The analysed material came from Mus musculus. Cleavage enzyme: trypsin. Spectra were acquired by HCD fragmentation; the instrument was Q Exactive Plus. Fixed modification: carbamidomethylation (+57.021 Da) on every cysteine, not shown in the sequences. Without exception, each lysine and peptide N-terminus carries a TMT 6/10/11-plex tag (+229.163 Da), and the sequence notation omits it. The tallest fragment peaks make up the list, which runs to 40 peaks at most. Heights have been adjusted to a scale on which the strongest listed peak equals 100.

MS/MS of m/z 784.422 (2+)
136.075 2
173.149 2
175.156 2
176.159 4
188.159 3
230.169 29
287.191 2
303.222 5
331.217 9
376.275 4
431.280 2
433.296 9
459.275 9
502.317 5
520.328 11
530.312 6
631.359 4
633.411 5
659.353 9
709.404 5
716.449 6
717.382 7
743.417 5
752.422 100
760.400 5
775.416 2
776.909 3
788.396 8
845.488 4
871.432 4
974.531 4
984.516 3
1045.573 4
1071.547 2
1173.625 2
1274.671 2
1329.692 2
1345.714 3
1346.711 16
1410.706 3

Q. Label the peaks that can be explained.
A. 376.275 y1 +K; 433.296 y2 +G; 520.328 y3 +S; 633.411 y4 +L; 331.217 b1 +T; 459.275 b2 +Q; 530.312 b3 +A; 659.353 b4 +E; 788.396 b5 +E; 716.449 y5-CH4SO; 845.488 y6-CH4SO; 974.531 y7-CH4SO; 1045.573 y8-CH4SO; 1173.625 y9-CH4SO; 871.432 b6-CH4SO; 984.516 b7-CH4SO; 1071.547 b8-CH4SO; 303.222 a1; 431.280 a2; 502.317 a3; 631.359 a4; 760.400 a5; 752.422 prec-CH4SO(2+); 775.416 prec-H2O(2+); 230.169 intact tag

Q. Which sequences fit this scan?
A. {"TQAEEM[Oxidation]LSGK": "99%"}